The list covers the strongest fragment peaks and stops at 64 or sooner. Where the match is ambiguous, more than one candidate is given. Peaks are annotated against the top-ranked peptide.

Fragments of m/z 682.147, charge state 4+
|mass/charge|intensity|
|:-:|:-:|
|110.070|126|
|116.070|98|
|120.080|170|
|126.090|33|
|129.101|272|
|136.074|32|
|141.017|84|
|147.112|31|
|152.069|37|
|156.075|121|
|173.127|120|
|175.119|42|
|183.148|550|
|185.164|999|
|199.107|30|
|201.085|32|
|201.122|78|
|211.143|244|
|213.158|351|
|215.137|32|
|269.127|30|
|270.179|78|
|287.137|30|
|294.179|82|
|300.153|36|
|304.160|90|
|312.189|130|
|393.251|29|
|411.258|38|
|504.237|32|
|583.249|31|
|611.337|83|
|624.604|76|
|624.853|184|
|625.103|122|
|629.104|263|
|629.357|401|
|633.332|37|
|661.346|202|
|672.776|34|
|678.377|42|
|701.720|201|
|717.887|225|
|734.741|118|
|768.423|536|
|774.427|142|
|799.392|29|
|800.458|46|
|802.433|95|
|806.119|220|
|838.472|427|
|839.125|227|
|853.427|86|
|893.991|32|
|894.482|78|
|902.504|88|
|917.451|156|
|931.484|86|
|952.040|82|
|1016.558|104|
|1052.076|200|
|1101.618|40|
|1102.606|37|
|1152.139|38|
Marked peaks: y1+ at 175.12; y2+ at 304.16; y4+ at 504.24; y7+ at 802.43; y8+ at 931.48; y12++ at 661.35; y13++ at 717.89; y14++ at 774.43; y15++ at 838.47; y16++ at 902.50; y17++ at 952.04; y18++ at 1016.56; y19++ at 1052.08; y19+++ at 701.72; y20++ at 1101.62; y20+++ at 734.74; y21++ at 1152.14; y21+++ at 768.42; y22+++ at 806.12; y23++++ at 629.10; b2+ at 213.16; y2-NH3+ at 287.14; y16-NH3++ at 893.99; a2+ at 185.16; internal TV-CO at 173.13; internal LP-CO at 183.15; internal AE at 201.09; internal TV at 201.12; internal LP at 211.14; internal LT at 215.14; internal PLT-H2O at 294.18; internal VAE at 300.15; internal PLT at 312.19; internal PLTV at 411.26; internal PLTVAE at 611.34; internal PHVEGL at 633.33; Imm-H at 110.07; y23++++ M+1 at 629.36
Rank 1: VLPLTVAEVQKLLGPHVEGLKAEER, probability 99%
Molecular formula: C123H209N33O36; Theoretical neutral mass: 2724.5538 Da; Source protein: Mesothelin (MSLN, Q13421); Organism: Homo sapiens

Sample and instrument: Material from Homo sapiens was analysed. Sample details: material: urine; clinical group: healthy; extract: endogenous peptide fraction (ultrafiltrate); fraction: fraction 7-9; method: LC-MS/MS, Q Exactive. Fragmentation: HCD.